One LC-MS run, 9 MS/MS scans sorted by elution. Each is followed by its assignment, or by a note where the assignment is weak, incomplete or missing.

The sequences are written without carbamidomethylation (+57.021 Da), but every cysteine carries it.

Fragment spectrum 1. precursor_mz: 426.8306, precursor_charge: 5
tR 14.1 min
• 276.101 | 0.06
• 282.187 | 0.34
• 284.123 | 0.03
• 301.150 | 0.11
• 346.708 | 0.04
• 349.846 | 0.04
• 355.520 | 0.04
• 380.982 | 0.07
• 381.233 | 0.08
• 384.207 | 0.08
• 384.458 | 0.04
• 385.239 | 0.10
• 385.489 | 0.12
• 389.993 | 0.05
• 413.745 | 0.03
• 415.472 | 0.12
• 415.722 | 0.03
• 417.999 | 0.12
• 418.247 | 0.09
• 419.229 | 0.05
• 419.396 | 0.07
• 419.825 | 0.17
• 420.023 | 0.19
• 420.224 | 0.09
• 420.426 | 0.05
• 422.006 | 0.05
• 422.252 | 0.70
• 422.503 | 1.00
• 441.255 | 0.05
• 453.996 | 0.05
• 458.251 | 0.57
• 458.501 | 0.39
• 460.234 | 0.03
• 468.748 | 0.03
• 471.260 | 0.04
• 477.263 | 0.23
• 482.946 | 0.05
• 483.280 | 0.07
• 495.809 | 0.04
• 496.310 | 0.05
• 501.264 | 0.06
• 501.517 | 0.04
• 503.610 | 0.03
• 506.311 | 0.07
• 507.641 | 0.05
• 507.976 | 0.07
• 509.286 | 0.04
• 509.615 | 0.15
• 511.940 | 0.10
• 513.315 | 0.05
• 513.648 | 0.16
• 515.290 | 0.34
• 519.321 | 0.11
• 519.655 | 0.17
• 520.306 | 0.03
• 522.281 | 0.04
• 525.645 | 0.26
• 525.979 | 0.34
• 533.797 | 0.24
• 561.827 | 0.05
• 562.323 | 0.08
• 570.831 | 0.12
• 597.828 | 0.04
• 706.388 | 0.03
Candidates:
1. KGDHKAGEIQGQTRQHARL - likely, 65%
2. anything else - long shot, 35%
Interpreted peaks: {"533.797": "y9++", "301.150": "b3", "441.255": "y7++", "597.828": "y10++", "522.281": "y14+++", "355.520": "b10+++", "460.234": "b9-NH3++", "284.123": "b3-NH3", "468.748": "b9++"}

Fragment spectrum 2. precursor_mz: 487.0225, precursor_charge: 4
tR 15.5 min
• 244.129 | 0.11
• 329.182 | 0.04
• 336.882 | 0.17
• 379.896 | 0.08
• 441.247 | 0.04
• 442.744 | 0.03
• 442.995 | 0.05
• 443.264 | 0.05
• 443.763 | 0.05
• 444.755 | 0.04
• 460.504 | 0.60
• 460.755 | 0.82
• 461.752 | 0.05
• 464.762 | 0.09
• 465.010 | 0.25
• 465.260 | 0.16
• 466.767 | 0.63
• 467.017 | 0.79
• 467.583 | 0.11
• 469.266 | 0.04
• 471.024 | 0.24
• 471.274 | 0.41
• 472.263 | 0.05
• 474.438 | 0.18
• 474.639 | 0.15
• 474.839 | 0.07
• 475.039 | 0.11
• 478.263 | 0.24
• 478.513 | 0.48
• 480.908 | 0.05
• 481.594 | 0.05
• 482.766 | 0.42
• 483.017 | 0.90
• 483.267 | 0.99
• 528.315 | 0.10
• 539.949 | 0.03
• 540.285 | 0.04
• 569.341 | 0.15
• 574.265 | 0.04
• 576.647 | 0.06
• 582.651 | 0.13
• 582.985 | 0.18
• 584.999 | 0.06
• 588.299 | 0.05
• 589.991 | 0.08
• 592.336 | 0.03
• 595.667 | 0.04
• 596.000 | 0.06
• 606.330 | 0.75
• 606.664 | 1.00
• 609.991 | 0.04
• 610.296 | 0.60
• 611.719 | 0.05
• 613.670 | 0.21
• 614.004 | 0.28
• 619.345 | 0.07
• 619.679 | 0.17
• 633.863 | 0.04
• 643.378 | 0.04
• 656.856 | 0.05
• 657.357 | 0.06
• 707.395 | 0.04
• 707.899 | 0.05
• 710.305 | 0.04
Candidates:
1. KAKGM(+15.99)FEERVPKAKPAAA - near certain, 99%
Bond coverage: 11 of 17
Interpreted peaks: {"606.664": "y17+++ isotope", "483.267": "p-NH3++++ 2nd isotope", "483.017": "p-NH3++++ isotope", "606.330": "y17+++", "482.766": "p-NH3++++", "471.274": "p-CH4SO++++ isotope", "471.024": "p-CH4SO++++", "582.985": "y16+++ isotope", "336.882": "y10+++", "569.341": "y11++", "582.651": "y16+++", "528.315": "y6", "379.896": "y11+++", "619.345": "b17+++", "596.000": "b16+++ isotope", "588.299": "b10-NH3++", "707.899": "y13++ isotope", "595.667": "b16+++", "540.285": "y15+++ isotope", "633.863": "y12++", "329.182": "y4", "707.395": "y13++", "539.949": "y15+++"}

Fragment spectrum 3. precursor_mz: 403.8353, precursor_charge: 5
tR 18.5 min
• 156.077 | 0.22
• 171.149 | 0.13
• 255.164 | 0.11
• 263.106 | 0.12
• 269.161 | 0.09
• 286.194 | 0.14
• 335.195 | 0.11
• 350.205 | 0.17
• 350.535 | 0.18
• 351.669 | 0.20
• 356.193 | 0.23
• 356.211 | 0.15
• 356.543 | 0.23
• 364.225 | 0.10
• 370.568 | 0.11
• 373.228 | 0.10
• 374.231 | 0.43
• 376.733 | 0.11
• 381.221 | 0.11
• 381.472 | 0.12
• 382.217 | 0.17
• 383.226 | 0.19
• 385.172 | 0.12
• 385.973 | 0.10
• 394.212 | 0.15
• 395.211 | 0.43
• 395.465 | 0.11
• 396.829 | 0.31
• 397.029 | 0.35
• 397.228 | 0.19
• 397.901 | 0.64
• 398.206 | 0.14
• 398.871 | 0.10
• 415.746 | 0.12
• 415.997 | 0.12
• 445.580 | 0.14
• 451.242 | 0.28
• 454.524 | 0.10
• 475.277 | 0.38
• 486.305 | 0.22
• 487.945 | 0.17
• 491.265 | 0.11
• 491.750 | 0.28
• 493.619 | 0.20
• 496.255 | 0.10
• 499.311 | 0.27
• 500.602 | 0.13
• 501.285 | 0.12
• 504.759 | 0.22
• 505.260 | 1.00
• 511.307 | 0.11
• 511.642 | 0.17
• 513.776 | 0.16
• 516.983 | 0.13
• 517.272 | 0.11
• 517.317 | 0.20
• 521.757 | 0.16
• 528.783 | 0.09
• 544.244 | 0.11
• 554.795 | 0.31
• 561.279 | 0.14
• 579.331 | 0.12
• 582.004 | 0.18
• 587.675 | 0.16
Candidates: no reliable match

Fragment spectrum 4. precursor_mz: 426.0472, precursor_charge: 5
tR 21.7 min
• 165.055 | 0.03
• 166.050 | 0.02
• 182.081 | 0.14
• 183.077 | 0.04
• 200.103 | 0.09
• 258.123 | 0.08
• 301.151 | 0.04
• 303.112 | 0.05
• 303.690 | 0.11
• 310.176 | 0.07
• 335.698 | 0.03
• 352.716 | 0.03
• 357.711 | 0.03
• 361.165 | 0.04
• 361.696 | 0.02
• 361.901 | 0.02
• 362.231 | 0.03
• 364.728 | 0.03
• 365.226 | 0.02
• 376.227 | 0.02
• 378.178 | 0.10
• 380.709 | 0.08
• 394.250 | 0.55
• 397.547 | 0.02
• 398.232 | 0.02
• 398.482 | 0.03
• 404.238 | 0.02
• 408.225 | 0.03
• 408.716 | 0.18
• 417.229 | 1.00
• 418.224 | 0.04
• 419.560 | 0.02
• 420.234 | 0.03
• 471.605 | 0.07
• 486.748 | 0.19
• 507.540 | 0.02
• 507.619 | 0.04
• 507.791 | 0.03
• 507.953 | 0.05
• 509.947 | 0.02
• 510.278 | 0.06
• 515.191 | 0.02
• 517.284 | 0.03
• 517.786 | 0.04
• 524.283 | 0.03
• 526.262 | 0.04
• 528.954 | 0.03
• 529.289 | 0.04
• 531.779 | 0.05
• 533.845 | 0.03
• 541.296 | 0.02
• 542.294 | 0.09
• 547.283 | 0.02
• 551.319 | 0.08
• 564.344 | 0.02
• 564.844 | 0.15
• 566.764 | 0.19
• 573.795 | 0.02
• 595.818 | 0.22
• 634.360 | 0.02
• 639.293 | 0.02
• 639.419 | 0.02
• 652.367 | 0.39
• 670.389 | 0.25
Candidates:
1. VKKSVGDLHKADLEGKRVF - long shot, 30%
2. anything else - likely, 70%
Interpreted peaks: {"303.690": "y5++", "471.605": "y12+++", "507.953": "b14+++ isotope", "507.619": "b14+++", "517.786": "y9++", "529.289": "y14+++ isotope", "357.711": "b7++", "528.954": "y14+++", "509.947": "y13+++"}

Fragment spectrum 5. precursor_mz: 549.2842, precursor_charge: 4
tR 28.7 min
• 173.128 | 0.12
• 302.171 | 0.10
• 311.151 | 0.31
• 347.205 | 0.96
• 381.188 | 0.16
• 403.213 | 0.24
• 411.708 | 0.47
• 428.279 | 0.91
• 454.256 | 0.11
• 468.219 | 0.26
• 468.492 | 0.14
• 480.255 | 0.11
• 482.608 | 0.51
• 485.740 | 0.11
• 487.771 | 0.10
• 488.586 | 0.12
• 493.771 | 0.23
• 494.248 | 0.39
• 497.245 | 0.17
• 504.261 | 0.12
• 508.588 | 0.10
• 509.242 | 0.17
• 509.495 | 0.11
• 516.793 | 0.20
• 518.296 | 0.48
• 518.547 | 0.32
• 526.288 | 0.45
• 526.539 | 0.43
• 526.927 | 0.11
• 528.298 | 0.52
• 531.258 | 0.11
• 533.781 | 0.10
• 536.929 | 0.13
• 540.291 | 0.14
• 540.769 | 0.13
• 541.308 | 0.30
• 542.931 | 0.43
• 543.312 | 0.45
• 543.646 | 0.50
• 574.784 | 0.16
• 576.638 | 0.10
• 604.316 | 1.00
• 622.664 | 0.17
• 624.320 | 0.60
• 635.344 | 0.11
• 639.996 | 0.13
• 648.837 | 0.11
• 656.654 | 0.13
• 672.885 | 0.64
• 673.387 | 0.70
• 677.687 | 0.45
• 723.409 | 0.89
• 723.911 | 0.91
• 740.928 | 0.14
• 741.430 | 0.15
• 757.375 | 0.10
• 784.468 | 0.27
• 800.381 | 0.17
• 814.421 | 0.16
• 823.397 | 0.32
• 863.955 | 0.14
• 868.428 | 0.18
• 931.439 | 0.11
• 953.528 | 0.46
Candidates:
1. VKM(+15.99)QIDQQPCLKAAVSGAPH - toss-up, 45%
2. anything else - toss-up, 55%
Interpreted peaks: {"604.316": "y12++", "624.320": "b17+++", "494.248": "b8++", "468.219": "y5", "403.213": "y12+++", "381.188": "y4", "814.421": "b14++", "863.955": "b15++", "488.586": "y14+++", "485.740": "b8-NH3++", "526.927": "y15+++"}

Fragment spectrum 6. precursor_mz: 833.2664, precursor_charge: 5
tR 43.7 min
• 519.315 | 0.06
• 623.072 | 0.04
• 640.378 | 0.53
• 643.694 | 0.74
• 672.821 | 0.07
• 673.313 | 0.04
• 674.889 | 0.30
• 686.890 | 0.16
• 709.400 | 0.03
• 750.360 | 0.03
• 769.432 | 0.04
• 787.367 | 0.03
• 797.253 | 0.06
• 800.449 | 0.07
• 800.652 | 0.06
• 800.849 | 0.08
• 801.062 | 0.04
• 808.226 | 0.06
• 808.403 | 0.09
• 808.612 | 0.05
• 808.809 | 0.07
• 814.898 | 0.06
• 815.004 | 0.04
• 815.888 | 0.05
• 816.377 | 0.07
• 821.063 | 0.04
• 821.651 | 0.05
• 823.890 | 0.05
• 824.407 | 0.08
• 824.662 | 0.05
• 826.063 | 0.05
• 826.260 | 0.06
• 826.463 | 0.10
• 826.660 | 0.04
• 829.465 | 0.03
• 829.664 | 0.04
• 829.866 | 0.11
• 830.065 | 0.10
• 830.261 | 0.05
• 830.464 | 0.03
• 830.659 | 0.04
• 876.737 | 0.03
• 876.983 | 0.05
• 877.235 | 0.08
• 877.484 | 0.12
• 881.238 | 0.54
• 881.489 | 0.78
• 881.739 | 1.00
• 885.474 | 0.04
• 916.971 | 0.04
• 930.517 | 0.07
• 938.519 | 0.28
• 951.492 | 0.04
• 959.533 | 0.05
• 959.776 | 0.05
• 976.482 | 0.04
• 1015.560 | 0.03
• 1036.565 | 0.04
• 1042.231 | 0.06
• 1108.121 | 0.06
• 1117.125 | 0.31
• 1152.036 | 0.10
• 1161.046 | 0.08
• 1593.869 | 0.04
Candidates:
1. LGRVVDGLARPVDGKGAVQTKDSRAIESPAPGIVARRSVY as its M+1 isotope - toss-up, 60%
2. anything else - toss-up, 40%
Interpreted peaks: {"643.694": "y18+++", "640.378": "b6", "1117.125": "b22++", "674.889": "b13++", "938.519": "y27+++", "686.890": "y13++", "829.866": "p-NH3^5 isotope", "830.065": "p-NH3^5 2nd isotope", "930.517": "b27+++", "1108.121": "b22-H2O++", "1042.231": "y30+++", "519.315": "b10++", "830.261": "p-NH3^5 3rd isotope", "959.533": "b28+++", "829.664": "p-NH3^5", "1015.560": "b30+++", "829.465": "p-H2O^5"}

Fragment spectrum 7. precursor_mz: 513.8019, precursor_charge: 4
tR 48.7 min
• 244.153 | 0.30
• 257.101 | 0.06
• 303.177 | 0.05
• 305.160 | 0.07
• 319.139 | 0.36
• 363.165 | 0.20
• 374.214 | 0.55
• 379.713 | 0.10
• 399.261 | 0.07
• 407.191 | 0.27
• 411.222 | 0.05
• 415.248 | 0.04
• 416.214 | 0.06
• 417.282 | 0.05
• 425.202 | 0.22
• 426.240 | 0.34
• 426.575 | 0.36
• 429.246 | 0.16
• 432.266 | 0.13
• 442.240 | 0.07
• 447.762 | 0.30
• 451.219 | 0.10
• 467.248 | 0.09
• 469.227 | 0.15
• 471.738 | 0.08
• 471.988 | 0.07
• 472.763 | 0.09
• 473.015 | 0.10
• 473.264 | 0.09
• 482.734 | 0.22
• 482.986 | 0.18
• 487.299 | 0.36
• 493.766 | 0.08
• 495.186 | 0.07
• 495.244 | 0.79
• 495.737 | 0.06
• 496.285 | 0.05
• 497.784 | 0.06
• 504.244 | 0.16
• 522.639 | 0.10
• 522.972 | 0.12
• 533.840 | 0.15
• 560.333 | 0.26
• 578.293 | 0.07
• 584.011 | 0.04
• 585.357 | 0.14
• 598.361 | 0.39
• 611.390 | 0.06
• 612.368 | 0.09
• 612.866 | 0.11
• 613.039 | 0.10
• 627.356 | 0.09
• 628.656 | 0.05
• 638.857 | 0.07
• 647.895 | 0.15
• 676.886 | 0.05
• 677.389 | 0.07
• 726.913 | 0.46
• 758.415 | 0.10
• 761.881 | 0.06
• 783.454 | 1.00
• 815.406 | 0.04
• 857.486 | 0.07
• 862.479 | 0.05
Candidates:
1. TNVRSSLVEIKAPGIIARQ - very likely, 90%
Bond coverage: 8 of 18
Interpreted peaks: {"783.454": "b15++", "374.214": "y3", "726.913": "b14++", "598.361": "y11++", "487.299": "y4", "244.153": "y4++", "560.333": "b16+++", "429.246": "b8++", "647.895": "y12++", "533.840": "y10++", "432.266": "y12+++", "522.972": "b15+++ isotope", "522.639": "b15+++", "379.713": "b7++", "613.039": "y17+++", "758.415": "b7", "493.766": "b9++", "857.486": "b8", "303.177": "y2", "584.011": "b17+++"}

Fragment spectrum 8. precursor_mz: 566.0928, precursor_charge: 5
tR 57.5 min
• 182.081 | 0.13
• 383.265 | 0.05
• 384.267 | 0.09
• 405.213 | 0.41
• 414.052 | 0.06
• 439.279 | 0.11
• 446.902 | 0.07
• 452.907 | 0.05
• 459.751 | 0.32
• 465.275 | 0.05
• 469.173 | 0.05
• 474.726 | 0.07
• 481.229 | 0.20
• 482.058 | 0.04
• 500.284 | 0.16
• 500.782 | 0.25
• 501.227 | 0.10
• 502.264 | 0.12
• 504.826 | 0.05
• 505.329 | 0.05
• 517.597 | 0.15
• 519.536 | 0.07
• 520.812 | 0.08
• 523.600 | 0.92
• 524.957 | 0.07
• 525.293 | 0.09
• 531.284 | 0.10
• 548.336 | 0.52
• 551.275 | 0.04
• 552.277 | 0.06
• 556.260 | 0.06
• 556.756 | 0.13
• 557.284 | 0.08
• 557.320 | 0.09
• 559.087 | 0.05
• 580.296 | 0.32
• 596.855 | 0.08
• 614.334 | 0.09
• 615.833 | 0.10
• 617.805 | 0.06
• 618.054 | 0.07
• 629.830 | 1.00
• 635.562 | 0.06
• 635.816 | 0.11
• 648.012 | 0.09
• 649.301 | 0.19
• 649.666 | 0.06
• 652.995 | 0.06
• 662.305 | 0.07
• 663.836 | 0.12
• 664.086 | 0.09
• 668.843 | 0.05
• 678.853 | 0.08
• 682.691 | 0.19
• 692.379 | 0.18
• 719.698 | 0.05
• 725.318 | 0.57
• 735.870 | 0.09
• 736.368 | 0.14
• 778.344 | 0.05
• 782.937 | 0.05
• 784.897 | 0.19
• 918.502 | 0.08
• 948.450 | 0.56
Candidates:
1. GRFDREIDIGVPDETGRLEVM(+15.99)RIH - toss-up, 60%
2. anything else - toss-up, 40%
Interpreted peaks: {"629.830": "b11++", "523.600": "y13+++", "580.296": "b10++", "784.897": "y13++", "736.368": "y12++", "614.334": "y10++", "735.870": "b13++", "678.853": "y11++", "452.907": "y11+++"}

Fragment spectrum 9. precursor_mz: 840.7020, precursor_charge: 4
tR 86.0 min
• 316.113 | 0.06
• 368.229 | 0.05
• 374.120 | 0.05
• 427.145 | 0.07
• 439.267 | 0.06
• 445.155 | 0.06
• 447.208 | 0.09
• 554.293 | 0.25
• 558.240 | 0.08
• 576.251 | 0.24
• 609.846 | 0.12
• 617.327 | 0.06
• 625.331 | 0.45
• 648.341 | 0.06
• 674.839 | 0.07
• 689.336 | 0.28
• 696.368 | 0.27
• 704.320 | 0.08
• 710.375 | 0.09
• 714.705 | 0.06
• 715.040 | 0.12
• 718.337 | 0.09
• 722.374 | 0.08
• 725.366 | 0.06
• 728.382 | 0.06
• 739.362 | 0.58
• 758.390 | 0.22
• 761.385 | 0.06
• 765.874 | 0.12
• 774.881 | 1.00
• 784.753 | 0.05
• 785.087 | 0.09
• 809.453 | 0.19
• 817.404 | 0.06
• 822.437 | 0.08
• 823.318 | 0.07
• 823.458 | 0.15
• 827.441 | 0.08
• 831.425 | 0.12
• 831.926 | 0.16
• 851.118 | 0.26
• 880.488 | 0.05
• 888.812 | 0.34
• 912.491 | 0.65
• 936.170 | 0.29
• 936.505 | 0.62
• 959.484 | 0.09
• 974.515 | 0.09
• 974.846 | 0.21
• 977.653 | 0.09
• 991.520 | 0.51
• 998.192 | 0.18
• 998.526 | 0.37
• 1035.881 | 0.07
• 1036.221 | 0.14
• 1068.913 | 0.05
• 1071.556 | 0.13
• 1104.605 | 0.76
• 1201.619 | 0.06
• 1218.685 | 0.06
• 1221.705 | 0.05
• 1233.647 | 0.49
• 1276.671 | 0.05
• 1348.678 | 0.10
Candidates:
1. TSENKDKEIERIQTVEGALPIGAAIAADAIVH - very likely, 90%
Bond coverage: 12 of 31
Interpreted peaks: {"912.491": "b26+++", "936.505": "b27+++ isotope", "625.331": "y6", "998.526": "b29+++ isotope", "888.812": "b25+++", "936.170": "b27+++", "696.368": "y7", "851.118": "b24+++", "554.293": "y5", "974.846": "b28+++ isotope", "809.453": "y8", "998.192": "b29+++", "1036.221": "b30+++ isotope", "1071.556": "b19++", "715.040": "b19+++ isotope", "609.846": "y13++", "974.515": "b28+++", "785.087": "b21+++ isotope", "827.441": "b23+++", "722.374": "b12++", "1035.881": "b30+++", "1218.685": "y13", "714.705": "b19+++", "439.267": "y4", "368.229": "y3", "1068.913": "b31+++", "784.753": "b21+++", "880.488": "y9"}

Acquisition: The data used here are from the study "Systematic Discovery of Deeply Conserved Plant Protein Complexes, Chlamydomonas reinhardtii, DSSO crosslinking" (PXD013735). The sample derives from Chlamydomonas reinhardtii. Co-fractionation and crosslinking mass spectrometry to discover conserved protein complexes in Chlamydomonas reinhardtii. A native cell extract was separated by size exclusion chromatography. Each fraction was crosslinked with DSSO and digested with trypsin or chymotrypsin, and each digest was run twice. The sample: run type: fraction series; strain: UTEX 90; material: whole-cell native extract; treatment: DSSO crosslinking (0.5 mM, 1 hour); extract: size exclusion chromatography fraction of native extract; fraction: SEC fraction 14. The proteins were cleaved with chymotrypsin. Which instrument and fragmentation? Orbitrap Fusion Lumos and CID.